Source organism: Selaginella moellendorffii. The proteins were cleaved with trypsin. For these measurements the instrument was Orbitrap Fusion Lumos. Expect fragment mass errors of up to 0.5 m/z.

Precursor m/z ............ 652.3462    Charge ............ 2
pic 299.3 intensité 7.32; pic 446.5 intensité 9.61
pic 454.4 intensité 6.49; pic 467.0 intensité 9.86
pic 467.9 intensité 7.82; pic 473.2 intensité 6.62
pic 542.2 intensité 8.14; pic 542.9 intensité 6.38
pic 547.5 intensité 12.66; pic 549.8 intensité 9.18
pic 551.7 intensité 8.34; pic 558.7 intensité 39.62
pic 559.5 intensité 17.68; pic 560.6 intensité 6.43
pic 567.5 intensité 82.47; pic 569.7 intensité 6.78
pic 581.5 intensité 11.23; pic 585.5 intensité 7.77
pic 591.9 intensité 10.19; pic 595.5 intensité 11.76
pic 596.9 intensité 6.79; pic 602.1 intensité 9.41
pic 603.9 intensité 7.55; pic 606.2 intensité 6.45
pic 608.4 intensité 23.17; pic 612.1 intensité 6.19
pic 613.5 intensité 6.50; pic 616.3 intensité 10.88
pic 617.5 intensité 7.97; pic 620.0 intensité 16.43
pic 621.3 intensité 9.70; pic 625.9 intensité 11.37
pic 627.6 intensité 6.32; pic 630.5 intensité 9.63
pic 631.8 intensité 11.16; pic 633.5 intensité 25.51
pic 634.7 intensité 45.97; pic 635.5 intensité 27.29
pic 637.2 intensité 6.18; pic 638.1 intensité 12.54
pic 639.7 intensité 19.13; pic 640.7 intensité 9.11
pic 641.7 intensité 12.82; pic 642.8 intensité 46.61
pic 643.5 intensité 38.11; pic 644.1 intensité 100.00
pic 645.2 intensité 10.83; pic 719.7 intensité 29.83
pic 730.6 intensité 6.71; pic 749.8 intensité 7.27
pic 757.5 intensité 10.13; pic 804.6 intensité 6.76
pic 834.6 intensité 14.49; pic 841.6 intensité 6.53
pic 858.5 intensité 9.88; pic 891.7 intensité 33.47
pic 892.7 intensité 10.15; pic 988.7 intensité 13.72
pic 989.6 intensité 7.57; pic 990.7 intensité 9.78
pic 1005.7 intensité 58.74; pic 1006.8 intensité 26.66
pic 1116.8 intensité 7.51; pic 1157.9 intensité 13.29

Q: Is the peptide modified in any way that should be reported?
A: No.

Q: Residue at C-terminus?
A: Residue: lysine (K).

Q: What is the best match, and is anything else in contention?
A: GLQNGDTATSVIK
Confidence: 99%

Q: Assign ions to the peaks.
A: {"446.5": "y4", "547.5": "y5", "719.7": "y7", "834.6": "y8", "891.7": "y9", "1005.7": "y10", "567.5": "y11++", "299.3": "b3", "585.5": "b6", "757.5": "b8", "858.5": "b9", "1157.9": "b12", "1116.8": "y11-NH3", "558.7": "y11-H2O++", "841.6": "b9-NH3", "643.5": "precursor-H2O++", "892.7": "y9 M+1", "1006.8": "y10 M+1"}

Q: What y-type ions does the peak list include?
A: y4, y5, y7, y8, y9, y10 and y11.